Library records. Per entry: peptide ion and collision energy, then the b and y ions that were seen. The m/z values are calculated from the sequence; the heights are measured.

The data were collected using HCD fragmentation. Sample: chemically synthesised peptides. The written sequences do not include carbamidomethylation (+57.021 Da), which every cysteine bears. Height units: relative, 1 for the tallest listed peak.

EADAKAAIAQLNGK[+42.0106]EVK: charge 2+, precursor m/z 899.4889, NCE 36
147.113 0.15 <y(1)>
201.087 0.09 <b(2)>
246.181 0.15 <y(2)>
316.114 0.66 <b(3)>
375.224 0.10 <y(3)>
387.151 0.12 <b(4)>
586.283 0.55 <b(6)>
602.351 0.60 <y(5)>
657.320 0.30 <b(7)>
716.394 0.40 <y(6)>
770.404 0.12 <b(8)>
829.478 0.47 <y(7)>
957.536 0.11 <y(8)>
1028.573 1.00 <y(9)>
1082.584 0.09 <b(11)>
1141.658 0.36 <y(10)>
1212.695 0.36 <y(11)>
1283.732 0.54 <y(12)>
1411.827 0.10 <y(13)>

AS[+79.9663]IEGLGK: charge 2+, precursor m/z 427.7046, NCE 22
147.113 0.08 <y(1)>
204.134 0.26 <y(2)>
239.043 0.19 <b(2)>
252.145 0.02 <y(5)^2+>
308.687 0.05 <y(6)^2+>
317.218 0.05 <y(3)>
374.240 0.60 <y(4)>
503.282 1.00 <y(5)>
616.366 0.42 <y(6)>
783.365 0.18 <y(7)>

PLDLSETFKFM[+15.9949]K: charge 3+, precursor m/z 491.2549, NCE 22
211.144 0.18 <b(2)>
573.797 0.09 <y(9)^2+>
631.310 1.00 <y(10)^2+>
687.852 0.45 <y(11)^2+>

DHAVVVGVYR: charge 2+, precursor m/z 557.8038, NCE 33
175.119 0.15 <y(1)>
253.093 1.00 <b(2)>
324.130 0.64 <b(3)>
338.182 0.02 <y(2)>
423.199 0.21 <b(4)>
494.272 0.19 <y(4)>
500.290 0.13 <y(9)^2+>
522.267 0.08 <b(5)>
593.341 0.28 <y(5)>
621.336 0.03 <b(6)>
678.357 0.02 <b(7)>
692.409 0.50 <y(6)>
777.425 0.01 <b(8)>
791.477 0.54 <y(7)>
862.515 0.75 <y(8)>

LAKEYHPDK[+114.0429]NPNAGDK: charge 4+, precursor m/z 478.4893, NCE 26
147.113 0.11 <y(1)>
185.128 0.13 <b(2)>
262.140 0.03 <y(2)>
301.151 1.00 <y(6)^2+>
313.223 0.02 <b(3)>
319.161 0.29 <y(3)>
371.698 0.12 <b(6)^2+>
390.198 0.71 <y(4)>
390.523 0.05 <y(10)^3+>
399.540 0.02 <b(9)^3+>
437.554 0.07 <b(10)^3+>
442.266 0.07 <b(4)>
469.905 0.08 <b(11)^3+>
477.738 0.05 <b(8)^2+>
479.241 0.64 <y(8)^2+>
490.564 0.03 <y(12)^3+>
504.241 0.19 <y(5)>
507.920 0.10 <b(12)^3+>
531.599 0.07 <b(13)^3+>
576.276 0.40 <y(14)^3+>
585.281 0.39 <y(10)^2+>
588.948 0.07 <b(15)^3+>
598.807 0.13 <b(9)^2+>
599.955 0.43 <y(15)^3+>
601.294 0.35 <y(6)>
655.828 0.70 <b(10)^2+>
704.354 0.03 <b(11)^2+>
742.388 0.26 <b(6)>
799.863 0.06 <y(13)^2+>